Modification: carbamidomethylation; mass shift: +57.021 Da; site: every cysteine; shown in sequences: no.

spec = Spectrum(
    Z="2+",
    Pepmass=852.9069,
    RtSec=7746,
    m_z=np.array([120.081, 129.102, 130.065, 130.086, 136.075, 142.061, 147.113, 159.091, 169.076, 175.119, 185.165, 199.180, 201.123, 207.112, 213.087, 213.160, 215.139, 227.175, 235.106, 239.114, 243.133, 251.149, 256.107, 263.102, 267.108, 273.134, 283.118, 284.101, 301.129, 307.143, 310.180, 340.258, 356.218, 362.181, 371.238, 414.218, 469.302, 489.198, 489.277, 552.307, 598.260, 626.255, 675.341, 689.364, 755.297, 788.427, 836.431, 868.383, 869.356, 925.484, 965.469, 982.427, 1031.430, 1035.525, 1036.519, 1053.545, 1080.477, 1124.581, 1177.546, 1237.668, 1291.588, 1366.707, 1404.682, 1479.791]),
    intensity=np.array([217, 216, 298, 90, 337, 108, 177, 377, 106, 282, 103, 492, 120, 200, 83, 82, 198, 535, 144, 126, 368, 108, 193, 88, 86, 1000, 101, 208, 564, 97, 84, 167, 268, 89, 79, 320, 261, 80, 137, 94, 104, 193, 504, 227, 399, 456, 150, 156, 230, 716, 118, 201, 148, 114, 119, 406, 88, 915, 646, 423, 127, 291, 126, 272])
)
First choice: NWLNPDEFHELYK (very high)
Mods: none
Chemical formula: C80H109N19O23
Calculated mass: 1703.7944 Da
Error: +2.9 ppm
Matched intensity: 37%
Precursor neutral mass: 1703.799 Da
Residues the ladder does not order: N1-W2, P5-D6, E10-L11
Peak identities: [(120.081, "Imm-F"), (129.102, "y1-H2O"), (130.086, "y1-NH3"), (136.075, "Imm-Y"), (147.113, "y1"), (159.091, "Imm-W"), (273.134, "a2"), (283.118, "b2-H2O"), (284.101, "b2-NH3"), (301.129, "b2"), (310.180, "y2"), (414.218, "b3"), (489.198, "int PDEF"), (552.307, "y4"), (626.255, "int PDEFH"), (689.364, "y5"), (755.297, "int PDEFHE"), (836.431, "y6"), (965.469, "y7"), (1177.546, "y9"), (1291.588, "y10"), (1404.682, "y11")]
Another precursor seems to contribute: LILEIAQHLGENTVR [z=2] - y1 175.119, b2 227.175, b3 340.258, b4 469.302, y4 489.277, y6 675.341, y7 788.427, y8 925.484, y9 1053.545, y10 1124.581, y11 1237.668, y12 1366.707, y13 1479.791

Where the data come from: Organism of origin: Schistosoma mansoni. Sample details: material: male head; time: adult, 45 days after mouse infection; sex: male. Protein digestion was performed with trypsin.